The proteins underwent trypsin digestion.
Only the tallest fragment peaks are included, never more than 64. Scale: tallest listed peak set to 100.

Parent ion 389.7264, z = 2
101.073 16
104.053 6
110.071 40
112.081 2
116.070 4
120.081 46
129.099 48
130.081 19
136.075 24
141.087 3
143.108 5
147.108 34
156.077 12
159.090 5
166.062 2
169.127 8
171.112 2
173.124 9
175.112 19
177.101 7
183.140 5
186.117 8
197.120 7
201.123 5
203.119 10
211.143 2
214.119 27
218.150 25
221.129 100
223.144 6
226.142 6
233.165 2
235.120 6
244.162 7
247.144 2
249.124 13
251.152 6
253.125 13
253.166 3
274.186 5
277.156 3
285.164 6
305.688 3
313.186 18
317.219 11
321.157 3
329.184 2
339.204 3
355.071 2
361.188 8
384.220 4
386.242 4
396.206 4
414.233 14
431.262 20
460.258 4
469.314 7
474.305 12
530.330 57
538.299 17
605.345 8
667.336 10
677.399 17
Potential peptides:
1. TFVNVAK: secure
Modifications: none; Formula: C36H59N9O10; Theoretical neutral mass: 777.4385 Da; Bond coverage: 5 of 6; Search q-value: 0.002; Observed mass: 777.438 Da; Residues whose order the peaks leave open: A6-K7
Explained peaks: 218.15 = y2, 317.22 = y3, 431.26 = y4, 530.33 = y5, 677.40 = y6, 339.20 = y6++, 249.12 = b2, 201.12 = y2-NH3, 414.23 = y4-NH3, 221.13 = a2, 313.19 = int. VNV, 361.19 = int. FVN, 460.26 = int. FVNV, 120.08 = imm(F)